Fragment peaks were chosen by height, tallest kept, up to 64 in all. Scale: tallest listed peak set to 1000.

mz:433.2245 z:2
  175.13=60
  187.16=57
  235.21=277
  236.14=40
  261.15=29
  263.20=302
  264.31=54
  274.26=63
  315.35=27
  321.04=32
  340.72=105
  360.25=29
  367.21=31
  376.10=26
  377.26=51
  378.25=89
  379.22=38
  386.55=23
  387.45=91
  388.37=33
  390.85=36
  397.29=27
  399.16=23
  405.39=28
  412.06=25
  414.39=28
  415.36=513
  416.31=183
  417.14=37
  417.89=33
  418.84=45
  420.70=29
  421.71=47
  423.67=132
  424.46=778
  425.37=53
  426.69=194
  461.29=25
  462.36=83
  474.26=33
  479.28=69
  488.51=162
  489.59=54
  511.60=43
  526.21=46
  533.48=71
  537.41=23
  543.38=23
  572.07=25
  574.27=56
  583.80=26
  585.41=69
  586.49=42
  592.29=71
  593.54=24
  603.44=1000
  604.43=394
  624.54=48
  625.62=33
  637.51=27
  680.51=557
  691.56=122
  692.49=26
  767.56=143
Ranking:
1) DFDTLVR 0.99
Mods: none
Molecular formula: C38H60N10O13
Calculated mass: 864.4341 Da
Measured neutral mass: 864.434 Da
Residues the ladder does not order: D1-F2
Peak labels: [(603.44, "y5"), (424.46, "prec-H2O²⁺"), (604.43, "y5 isotope"), (263.20, "b2"), (235.21, "a2"), (488.51, "y4"), (691.56, "b6"), (387.45, "y3"), (378.25, "b3"), (592.29, "b5"), (585.41, "y5-H2O"), (479.28, "b4"), (274.26, "y2"), (175.13, "y1"), (574.27, "b5-H2O"), (489.59, "y4 isotope"), (388.37, "y3 isotope"), (360.25, "b3-H2O"), (692.49, "b6 isotope"), (461.29, "b4-H2O")]

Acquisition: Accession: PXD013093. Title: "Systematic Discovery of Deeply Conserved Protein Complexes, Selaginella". The sample was prepared from Selaginella moellendorffii. The protein sample was treated with trypsin for digestion. The mass spectrometer used for acquisition was Orbitrap Fusion Lumos. The fragment scans are low resolution (about ±0.5 m/z).